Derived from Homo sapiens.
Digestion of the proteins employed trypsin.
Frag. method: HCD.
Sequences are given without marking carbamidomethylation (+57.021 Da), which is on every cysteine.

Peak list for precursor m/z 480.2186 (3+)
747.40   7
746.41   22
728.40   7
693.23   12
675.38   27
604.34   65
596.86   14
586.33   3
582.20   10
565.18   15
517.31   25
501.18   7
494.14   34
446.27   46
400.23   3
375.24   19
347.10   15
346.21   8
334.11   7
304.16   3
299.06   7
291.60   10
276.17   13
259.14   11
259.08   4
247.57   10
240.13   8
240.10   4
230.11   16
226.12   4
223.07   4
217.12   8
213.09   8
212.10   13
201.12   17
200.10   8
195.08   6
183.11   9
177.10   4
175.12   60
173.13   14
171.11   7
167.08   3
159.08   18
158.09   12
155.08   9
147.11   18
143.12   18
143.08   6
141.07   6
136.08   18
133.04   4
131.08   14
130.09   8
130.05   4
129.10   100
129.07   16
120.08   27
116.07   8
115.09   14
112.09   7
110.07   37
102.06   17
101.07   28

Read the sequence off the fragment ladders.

The precursor at m/z 480.2186, charge 3+, has a neutral mass of 1437.634 Da.

y series, C-terminal residue first, counted from water plus a proton (19.018):
y1 175.12: +156.10 = R
y2 276.17: +101.05 = T
y3 375.24: +99.07 = V
y4 446.27: +71.03 = A
y5 517.31: +71.04 = A
y6 604.34: +87.03 = S
y7 675.38: +71.04 = A
y8 746.41: +71.03 = A
MH+ minus the last y ion: 692.23 = an unresolved gap

b ions, from the N-terminus, starting at a proton (1.007):
b? 347.10: +346.09 = a gap that fits C(+57.02) + W (order open)
b? 494.14: +147.04 = M(+15.99)
b? 565.18: +71.04 = A
b? 693.23: +128.05 = Q

Together the steps give [346.09 Da]M[Oxidation]AQAASAAVTR, with each open stretch written as its mass.

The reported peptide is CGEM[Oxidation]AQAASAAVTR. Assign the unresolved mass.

346.09: C[Carbamidomethyl]GE, 346.095 by calculation
Total: 1437.634 Da calculated, 1437.634 Da from the precursor.

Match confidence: 99%
Assigned peaks: 101.07 imm(Q), 102.06 imm(E), 112.09 imm(R-NH3), 133.04 a1, 158.09 y1-NH3, 175.12 y1, 212.10 internal AAS-H2O, 230.11 internal AAS, 259.14 y2-NH3, 276.17 y2, 334.11 internal GEM[Oxidation], 347.10 b3, 375.24 y3, 446.27 y4, 494.14 b4, 501.18 b5-CH4SO, 517.31 y5, 565.18 b5, 586.33 y6-H2O, 604.34 y6, 675.38 y7, 693.23 b6, 746.41 y8